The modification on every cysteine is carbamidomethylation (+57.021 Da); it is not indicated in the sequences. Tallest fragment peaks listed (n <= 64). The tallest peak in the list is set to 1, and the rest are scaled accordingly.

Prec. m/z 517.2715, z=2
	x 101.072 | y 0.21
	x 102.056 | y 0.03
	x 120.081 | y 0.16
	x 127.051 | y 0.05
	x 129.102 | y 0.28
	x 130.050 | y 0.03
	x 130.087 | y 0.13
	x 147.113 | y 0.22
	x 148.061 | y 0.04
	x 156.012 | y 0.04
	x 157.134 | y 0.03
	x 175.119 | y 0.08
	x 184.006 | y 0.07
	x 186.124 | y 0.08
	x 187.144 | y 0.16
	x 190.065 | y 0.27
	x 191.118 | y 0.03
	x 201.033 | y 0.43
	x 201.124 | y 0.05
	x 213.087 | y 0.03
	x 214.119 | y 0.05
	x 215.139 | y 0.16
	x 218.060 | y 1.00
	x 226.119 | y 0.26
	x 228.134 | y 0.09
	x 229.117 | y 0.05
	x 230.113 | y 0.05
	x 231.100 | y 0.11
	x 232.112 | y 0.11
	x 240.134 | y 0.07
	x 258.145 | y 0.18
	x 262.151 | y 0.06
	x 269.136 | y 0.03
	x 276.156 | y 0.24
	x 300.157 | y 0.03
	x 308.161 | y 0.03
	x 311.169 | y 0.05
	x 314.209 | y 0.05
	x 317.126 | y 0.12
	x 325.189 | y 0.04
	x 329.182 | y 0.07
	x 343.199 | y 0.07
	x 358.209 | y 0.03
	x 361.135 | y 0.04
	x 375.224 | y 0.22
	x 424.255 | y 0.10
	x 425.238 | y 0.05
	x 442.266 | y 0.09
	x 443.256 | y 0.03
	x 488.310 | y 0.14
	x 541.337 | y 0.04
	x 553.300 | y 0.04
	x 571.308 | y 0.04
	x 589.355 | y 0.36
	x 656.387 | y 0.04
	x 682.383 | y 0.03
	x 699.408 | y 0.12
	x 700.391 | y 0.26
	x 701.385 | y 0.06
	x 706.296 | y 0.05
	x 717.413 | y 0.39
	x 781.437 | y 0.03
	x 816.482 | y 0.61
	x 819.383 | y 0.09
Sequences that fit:
- GCVQTLVEK - secure, 99%
PTMs: only the fixed ones | Explained intensity: 70% | Protein: Transportin-3 (Tnpo3, Q6P2B1) | Species: Mus musculus | Order not shown by the fragments: G1-C2
Assigned peaks: 218.06 = b2, 816.48 = y7, 717.41 = y6, 589.36 = y5, 129.10 = y1-H2O, 190.07 = a2, 700.39 = y6-NH3, 276.16 = y2, 147.11 = y1, 375.22 = y3, 101.07 = Imm-Q, 258.15 = y2-H2O, 215.14 = internal TL, 187.14 = internal TL-CO, 488.31 = y4, 130.09 = y1-NH3, 699.41 = y6-H2O, 317.13 = b3, 442.27 = internal VQTL, 228.13 = internal VQ, 343.20 = internal QTL, 329.18 = internal VQT, 311.17 = internal VQT-H2O, 201.12 = internal VE-CO, 230.11 = internal QT, 229.12 = internal VE, 314.21 = internal TLV, 325.19 = internal QTL-H2O, 102.06 = Imm-E

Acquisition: The sample under study is from Mus musculus. Sample details: strain: E14 mouse embryonic stem cells; material: cell lysate; genotype: stable expression of human PADI4; extract: cyclic peptide pull-down. Proteolysis: trypsin. The peptide ions were fragmented by HCD; the mass spectrometer was Q Exactive.